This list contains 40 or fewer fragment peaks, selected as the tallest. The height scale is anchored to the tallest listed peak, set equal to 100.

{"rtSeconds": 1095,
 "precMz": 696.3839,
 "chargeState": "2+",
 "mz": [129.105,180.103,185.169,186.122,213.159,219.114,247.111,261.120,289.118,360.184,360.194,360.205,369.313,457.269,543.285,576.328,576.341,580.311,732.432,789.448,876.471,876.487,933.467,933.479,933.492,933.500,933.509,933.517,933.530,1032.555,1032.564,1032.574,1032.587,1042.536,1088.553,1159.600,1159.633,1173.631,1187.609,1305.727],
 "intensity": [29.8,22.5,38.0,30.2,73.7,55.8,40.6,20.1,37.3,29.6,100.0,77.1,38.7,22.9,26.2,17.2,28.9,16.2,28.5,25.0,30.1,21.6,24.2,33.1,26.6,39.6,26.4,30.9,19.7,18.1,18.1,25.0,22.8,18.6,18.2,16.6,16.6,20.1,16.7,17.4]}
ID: VIM[Oxidation]VGSGGVGKSALT
Confidence in the match: secure, 99%
Could also be: none in contention
Modified residues: oxidation on M3
Molecular formula: C59H106N16O20S
Theoretical neutral mass: 1390.7490 Da
Precursor error: +3.0 ppm
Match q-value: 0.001
Peak assignments:
b2 213.159
b3 360.194
y6 576.341
b13^2 580.311
y8 732.432
y9 789.448
y10 876.471
y11 933.500
y12 1032.564
b13 1159.600

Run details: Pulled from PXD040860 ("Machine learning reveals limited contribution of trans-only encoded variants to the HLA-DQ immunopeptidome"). Sample: Homo sapiens. Conditions of this sample: run type: fraction series; strain: IHW09043; material: HLA-homozygous B lymphoblastoid cells; medium: RPMI with 15% fetal bovine serum and sodium pyruvate; extract: HLA-DQ-bound peptides (SPVL3 antibody affinity eluate); fraction: RP-HPLC fraction 20. No protease was added before measurement. Acquisition instrument: TripleTOF 5600.